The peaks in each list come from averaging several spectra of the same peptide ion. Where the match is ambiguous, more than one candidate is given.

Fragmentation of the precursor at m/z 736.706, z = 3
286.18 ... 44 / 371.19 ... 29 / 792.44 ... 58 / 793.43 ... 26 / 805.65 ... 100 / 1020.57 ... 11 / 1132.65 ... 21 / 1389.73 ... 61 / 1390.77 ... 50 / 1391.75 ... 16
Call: EAVADIGYPC[Carbamidomethyl]IVKPVMSSSGK
Assignment confidence: probable
Mods: carbamidomethylation on C10
Formula: C96H158N24O31S2
Intensity explained: 83%
Protein: Formate-dependent phosphoribosylglycinamide formyltransferase (purT, P33221)
Taxon: Escherichia coli
Ion assignments:
792.44	y8
1132.65	y11
1389.73	y13
805.65	y15 2+
371.19	b4
793.43	y8 isotope
1390.77	y13 isotope

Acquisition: The sample derives from Escherichia coli. Precursors were fragmented using HCD. Fragment m/z values are accurate only to about 0.5.